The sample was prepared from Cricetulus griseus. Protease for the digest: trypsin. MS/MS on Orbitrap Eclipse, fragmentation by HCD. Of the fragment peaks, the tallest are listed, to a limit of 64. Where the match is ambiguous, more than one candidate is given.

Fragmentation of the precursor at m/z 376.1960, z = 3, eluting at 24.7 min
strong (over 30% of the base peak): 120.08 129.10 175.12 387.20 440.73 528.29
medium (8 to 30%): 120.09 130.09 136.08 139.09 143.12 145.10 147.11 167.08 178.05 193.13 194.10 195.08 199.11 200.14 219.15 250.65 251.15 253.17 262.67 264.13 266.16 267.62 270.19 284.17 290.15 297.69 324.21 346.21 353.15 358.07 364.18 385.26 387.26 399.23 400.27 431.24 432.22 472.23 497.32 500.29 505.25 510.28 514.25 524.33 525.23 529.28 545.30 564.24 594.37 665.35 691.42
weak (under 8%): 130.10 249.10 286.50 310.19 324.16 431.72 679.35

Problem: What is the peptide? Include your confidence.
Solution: VFSQHPFHK
Match confidence: 99%

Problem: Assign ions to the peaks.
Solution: 120.08 (imm. F), 129.10 (y1-18), 130.09 (y1-17), 147.11 (y1), 219.15 (a2), 266.16 (y2-18), 284.17 (y2), 353.15 (SQH internal), 431.24 (y3), 431.72 (y7-18^2+), 432.22 (y7-17^2+), 440.73 (y7^2+), 505.25 (y8-18^2+), 510.28 (y4-18), 514.25 (y8^2+), 528.29 (y4), 665.35 (y5)

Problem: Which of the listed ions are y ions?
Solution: y1, y2, y3, y4, y5, y7 and y8.